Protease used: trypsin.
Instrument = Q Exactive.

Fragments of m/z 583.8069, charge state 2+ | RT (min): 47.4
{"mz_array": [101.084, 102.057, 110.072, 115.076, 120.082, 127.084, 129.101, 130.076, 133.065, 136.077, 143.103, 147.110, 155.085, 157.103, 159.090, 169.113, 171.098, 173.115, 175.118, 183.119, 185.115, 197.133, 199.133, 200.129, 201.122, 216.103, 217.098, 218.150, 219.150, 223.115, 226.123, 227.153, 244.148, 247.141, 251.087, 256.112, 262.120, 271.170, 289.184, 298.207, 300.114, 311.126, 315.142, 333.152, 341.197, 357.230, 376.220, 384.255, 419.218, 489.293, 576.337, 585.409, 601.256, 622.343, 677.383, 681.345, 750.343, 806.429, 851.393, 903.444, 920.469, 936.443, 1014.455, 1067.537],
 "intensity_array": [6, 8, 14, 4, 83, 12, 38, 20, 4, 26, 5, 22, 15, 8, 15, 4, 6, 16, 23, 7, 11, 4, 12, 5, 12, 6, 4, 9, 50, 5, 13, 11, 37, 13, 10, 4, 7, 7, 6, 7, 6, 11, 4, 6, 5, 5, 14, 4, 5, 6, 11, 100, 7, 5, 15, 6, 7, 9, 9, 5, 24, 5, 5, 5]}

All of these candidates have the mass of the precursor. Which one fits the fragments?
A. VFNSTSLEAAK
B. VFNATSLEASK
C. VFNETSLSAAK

VFNETSLSAAK, choice C. The b and y ions that match come to 7 for A, 5 for B and 10 for C.

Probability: 99%
Assignments: 147.110 y1+ +K | 218.150 y2+ +A | 289.184 y3+ +A | 376.220 y4+ +S | 576.337 y6+ +SL | 677.383 y7+ +T | 806.429 y8+ +E | 920.469 y9+ +N | 1067.537 y10+ +F | 247.141 b2+ +VF | 129.101 y1-H2O+ | 201.122 y2-NH3+ | 903.444 y9-NH3+ | 219.150 a2+ | 120.082 F immonium